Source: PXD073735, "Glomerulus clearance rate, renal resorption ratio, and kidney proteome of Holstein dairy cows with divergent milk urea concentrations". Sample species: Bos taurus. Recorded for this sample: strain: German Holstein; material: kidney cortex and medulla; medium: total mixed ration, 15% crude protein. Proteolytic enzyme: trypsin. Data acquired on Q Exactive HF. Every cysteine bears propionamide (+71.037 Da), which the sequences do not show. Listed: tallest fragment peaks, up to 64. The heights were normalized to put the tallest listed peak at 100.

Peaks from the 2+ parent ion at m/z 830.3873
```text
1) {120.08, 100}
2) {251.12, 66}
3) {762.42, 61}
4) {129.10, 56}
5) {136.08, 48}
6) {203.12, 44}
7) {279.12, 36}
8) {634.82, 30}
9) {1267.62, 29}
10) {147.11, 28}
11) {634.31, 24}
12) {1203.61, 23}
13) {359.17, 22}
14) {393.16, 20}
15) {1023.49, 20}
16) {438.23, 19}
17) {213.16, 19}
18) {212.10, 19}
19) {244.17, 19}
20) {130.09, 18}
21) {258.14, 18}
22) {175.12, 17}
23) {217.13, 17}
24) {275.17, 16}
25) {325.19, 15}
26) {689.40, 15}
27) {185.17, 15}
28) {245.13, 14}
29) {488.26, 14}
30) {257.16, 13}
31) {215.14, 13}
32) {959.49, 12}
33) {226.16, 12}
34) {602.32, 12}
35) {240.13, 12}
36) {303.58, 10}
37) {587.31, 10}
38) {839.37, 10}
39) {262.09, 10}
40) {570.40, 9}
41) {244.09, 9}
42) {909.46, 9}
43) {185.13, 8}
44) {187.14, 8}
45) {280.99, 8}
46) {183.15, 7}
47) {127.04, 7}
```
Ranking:
1) FMNPFNM[+15.9949]PNLYQK (high)
Modifications: oxidation on M7
Chemical formula: C76H110N18O20S2
Calculated mass: 1658.7585 Da
Precursor mass error: +0.9 ppm
Share of listed intensity explained: 70%
Cleavages seen: 8 of 12
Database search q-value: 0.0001
Observed mass: 1658.760 Da
Ions assigned: 147.11 y1; 275.17 y2; 438.23 y3; 762.42 y6; 909.46 y7; 1023.49 y8; 1267.62 y10; 634.31 y10²⁺; 279.12 b2; 393.16 b3; 129.10 y1-H2O; 130.09 y1-NH3; 257.16 y2-H2O; 258.14 y2-NH3; 1203.61 y10-CH4SO; 602.32 y10-CH4SO²⁺; 251.12 a2; 212.10 NP internal; 217.13 PF-CO internal; 245.13 PF internal; 262.09 NM[+15.9949] internal; 325.19 PNL internal; 359.17 NPF internal; 120.08 imm. F; 136.08 imm. Y